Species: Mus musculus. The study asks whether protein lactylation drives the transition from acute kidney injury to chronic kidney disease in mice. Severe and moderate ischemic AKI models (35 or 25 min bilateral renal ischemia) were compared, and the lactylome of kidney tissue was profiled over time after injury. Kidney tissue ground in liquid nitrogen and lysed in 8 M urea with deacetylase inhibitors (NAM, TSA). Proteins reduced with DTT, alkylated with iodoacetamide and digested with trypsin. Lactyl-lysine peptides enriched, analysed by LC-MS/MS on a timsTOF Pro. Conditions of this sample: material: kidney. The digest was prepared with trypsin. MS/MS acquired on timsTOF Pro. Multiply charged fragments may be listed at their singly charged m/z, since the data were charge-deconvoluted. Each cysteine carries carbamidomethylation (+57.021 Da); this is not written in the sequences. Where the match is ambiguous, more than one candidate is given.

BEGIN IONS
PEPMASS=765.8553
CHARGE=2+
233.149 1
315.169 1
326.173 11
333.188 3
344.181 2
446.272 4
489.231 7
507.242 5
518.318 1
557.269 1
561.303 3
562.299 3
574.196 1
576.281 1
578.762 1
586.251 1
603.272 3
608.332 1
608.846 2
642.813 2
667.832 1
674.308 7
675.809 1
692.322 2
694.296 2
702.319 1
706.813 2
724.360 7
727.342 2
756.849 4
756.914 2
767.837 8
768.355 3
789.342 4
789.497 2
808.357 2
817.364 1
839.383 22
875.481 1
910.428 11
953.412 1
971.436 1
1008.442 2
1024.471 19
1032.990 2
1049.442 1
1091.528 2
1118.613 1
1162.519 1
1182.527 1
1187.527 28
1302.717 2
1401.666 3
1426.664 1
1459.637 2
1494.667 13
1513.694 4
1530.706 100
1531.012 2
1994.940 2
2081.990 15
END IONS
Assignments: b2-H2O = 326.17 | y3 = 333.19 | b2 = 344.18 | y4 = 446.27 | b3-H2O = 489.23 | b3 = 507.24 | y5 = 561.30 | b4-H2O = 603.27 | b5-H2O = 674.31 | b5 = 692.32 | y6 = 724.36 | parent-H2O^2 = 756.85 | b6-H2O = 789.34 | y7 = 839.38 | y8 = 910.43 | y9 = 1024.47 | y10 = 1187.53 | y11 = 1401.67 | parent = 1530.71
Putative IDs: {"EK[hydroxyisobutyryl]YNADYDLSAR": "90%"}
Elemental formula: C66H99N17O25
Theoretical neutral mass: 1529.6998 Da
Precursor mass error: -2.5 ppm
Share of listed intensity explained: 71%
Cleavages seen: 9 of 11
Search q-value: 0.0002
Measured neutral mass: 1529.696 Da